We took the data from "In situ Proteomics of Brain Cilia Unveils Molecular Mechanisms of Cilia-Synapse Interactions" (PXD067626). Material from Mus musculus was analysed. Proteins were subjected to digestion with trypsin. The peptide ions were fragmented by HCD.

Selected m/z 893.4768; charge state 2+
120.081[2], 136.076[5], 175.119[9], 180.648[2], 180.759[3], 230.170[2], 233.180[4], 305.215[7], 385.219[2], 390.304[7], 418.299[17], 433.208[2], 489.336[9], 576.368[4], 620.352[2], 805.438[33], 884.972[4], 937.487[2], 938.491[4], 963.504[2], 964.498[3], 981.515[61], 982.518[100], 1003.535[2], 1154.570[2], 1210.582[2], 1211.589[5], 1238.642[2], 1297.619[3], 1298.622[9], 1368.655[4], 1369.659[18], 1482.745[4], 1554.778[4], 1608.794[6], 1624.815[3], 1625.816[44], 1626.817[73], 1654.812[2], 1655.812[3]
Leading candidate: (+304.21)-LASGGDPTYAFNIR
Estimated confidence: secure, 99%
Formula: C74[13C]7H125N19[15N]2O24 | Calculated monoisotopic mass: 1784.9382 Da | Explained intensity: 36% | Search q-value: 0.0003
Assigned peaks:
Imm-F	120.081
Imm-Y	136.076
y1	175.119
whole tag	305.215
y3-17	385.219
a1	390.304
b1	418.299
PTYA internal	433.208
b2	489.336
b3	576.368
y5	620.352
b6	805.438
y8-18	963.504
y8	981.515
b8	1003.535
y11	1210.582
y12	1297.619
y13	1368.655